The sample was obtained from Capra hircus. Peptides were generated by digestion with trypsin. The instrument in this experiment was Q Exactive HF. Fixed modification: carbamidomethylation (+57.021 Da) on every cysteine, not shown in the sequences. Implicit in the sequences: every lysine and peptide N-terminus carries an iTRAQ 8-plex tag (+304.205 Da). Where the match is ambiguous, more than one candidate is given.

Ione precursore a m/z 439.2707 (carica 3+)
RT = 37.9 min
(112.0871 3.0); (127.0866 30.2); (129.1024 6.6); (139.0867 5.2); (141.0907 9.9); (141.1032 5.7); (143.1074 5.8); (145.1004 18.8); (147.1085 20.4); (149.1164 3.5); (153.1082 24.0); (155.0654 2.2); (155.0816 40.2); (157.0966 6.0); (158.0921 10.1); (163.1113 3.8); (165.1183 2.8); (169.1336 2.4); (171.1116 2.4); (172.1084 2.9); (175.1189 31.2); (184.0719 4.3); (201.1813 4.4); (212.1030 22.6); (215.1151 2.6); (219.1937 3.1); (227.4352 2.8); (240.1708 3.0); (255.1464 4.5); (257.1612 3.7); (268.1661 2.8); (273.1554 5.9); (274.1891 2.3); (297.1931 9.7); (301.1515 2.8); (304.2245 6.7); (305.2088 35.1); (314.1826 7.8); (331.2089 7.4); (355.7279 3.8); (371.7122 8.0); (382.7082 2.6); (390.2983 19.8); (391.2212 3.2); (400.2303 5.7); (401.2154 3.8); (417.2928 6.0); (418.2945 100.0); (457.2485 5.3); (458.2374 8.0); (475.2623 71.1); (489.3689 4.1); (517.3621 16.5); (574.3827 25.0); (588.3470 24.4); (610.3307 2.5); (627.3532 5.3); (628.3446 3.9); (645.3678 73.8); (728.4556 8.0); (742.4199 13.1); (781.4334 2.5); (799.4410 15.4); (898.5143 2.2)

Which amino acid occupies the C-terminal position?
The residue is arginine (R).

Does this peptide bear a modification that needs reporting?
No, nothing to report.

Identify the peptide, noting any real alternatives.
1) IVGPGLGSGVR, 0.99

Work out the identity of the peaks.
y(1) 175.1189, y(2) 274.1891, y(3) 331.2089, y(5) 475.2623, y(6) 588.3470, y(7) 645.3678, y(8) 742.4199, y(8)^2+ 371.7122, y(9) 799.4410, y(9)^2+ 400.2303, y(10) 898.5143, b(1) 418.2945, b(2) 517.3621, b(3) 574.3827, b(5) 728.4556, y(1)-17 158.0921, y(2)-17 257.1612, y(3)-17 314.1826, y(4)-17 401.2154, y(5)-18 457.2485, y(5)-17 458.2374, y(7)-18 627.3532, y(7)-17 628.3446, y(9)-18 781.4334, y(9)-18^2+ 391.2212, a(1) 390.2983, a(2) 489.3689, internal-GP-28 127.0866, internal-VG-28 129.1024, internal-GP 155.0816, internal-VG 157.0966, internal-GL 171.1116, internal-GPG 212.1030, internal-PGL 268.1661, internal-GSGV 301.1515, R-17 immonium 112.0871

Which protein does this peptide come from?
Filamin B (FLNB, A0A452ETD8), residues 1426 to 1436 (not unique: other genes encoding it, 8).

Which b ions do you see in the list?
b1, b2, b3 and b5.

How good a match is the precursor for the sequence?
Theory gives m/z 439.2715; the error is then -1.8 ppm.

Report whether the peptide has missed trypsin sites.
Count: 0.